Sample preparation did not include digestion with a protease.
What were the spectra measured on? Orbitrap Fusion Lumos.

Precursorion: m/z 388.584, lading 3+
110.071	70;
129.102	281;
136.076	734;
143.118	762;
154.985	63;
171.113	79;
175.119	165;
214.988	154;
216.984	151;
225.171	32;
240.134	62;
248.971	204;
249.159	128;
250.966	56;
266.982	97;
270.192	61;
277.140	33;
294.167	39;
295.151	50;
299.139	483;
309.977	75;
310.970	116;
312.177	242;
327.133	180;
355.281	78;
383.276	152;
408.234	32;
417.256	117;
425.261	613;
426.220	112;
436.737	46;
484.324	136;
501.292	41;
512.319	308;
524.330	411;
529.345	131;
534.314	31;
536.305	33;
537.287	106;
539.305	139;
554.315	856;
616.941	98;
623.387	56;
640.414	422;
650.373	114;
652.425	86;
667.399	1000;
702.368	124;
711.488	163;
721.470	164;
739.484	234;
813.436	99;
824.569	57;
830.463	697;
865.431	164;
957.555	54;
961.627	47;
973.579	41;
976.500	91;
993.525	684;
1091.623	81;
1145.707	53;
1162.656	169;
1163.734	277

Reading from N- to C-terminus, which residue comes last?
Arginine, written R.

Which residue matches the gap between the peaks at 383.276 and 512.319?
The gap is 129.043, which matches glutamate (E), residue mass 129.043.

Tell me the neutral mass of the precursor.
1162.730 Da, from (m/z − 1.00728) × 3.

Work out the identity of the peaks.
110.071 → H immonium
175.119 → y1
270.192 → b2
294.167 → y2-H2O
295.151 → y2-NH3
312.177 → y2
355.281 → a3
383.276 → b3
408.234 → y3-NH3
425.261 → y3
484.324 → a4
512.319 → b4
524.330 → y4
623.387 → b5-NH3
640.414 → b5
652.425 → y5
711.488 → a6
721.470 → b6-H2O
739.484 → b6
1163.734 → parent

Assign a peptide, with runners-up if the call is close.
RIIEKVIHR
Assignment confidence: very high